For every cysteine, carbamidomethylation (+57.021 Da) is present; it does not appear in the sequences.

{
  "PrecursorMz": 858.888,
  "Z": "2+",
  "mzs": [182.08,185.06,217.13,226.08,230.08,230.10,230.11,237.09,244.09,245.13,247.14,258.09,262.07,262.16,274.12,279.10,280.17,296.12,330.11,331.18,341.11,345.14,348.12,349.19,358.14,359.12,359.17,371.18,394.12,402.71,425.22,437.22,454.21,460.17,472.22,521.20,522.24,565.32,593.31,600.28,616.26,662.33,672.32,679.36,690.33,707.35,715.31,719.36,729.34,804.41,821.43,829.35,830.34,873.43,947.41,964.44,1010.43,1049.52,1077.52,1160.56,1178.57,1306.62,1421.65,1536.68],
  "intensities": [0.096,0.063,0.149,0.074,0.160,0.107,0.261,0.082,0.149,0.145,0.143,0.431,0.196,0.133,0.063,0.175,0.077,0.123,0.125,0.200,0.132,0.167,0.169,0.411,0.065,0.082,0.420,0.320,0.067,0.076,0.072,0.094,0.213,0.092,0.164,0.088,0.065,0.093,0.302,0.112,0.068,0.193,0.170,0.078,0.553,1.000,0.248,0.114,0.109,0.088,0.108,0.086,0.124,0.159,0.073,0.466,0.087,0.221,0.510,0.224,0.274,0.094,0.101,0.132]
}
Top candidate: KGYPFNPCLTQDNY
Posterior probability: 99%
Mods: only the fixed ones
Theoretical neutral mass: 1715.7614 Da
Explained intensity: 75%
Backbone bonds with an ion: 10 of 13
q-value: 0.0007
Precursor neutral mass: 1715.761 Da
Labelled peaks:
707.35 b6+
690.33 b6-NH3+
1077.52 b9+
964.44 b8+
258.09 PC internal
359.17 PFN internal
349.19 b3+
371.18 PCL internal
593.31 b5+
1178.57 b10+
230.11 TQ internal
715.31 PCLTQD internal
1160.56 b10-H2O+
1049.52 a9+
331.18 b3-H2O+
279.10 y2-NH3+
345.14 TQD internal
472.22 PCLT internal
230.08 DN internal
244.09 QD internal
217.13 PF-CO internal
245.13 PF internal
296.12 y2+
600.28 PCLTQ internal
729.34 PFNPCL internal
230.10 PC-CO internal
1421.65 b12+
182.08 y1+
1306.62 b11+
565.32 a5+
521.20 y4-H2O+
804.41 b7+
1010.43 y8+
679.36 a6+
402.71 b7++
947.41 b8-NH3+
616.26 PFNPC internal
394.12 y3-NH3+
522.24 YPFN internal
358.14 QDN internal
274.12 CL internal

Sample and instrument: Source organism: Caenorhabditis elegans. Recorded for this sample: strain: syp-4::ha(ie29); gfp::cosa-1(meIs8); genotype: HA-tagged SYP-4, GFP-tagged COSA-1; material: meiotic nuclei from germline; time: young adult (48 hours after L1); medium: peptone-enriched nematode growth medium with E. coli OP50; treatment: bait: anti-HA antibody (SYP-4::HA); extract: anti-HA immunoprecipitation, in-gel digestion. Proteins were proteolysed with chymotrypsin.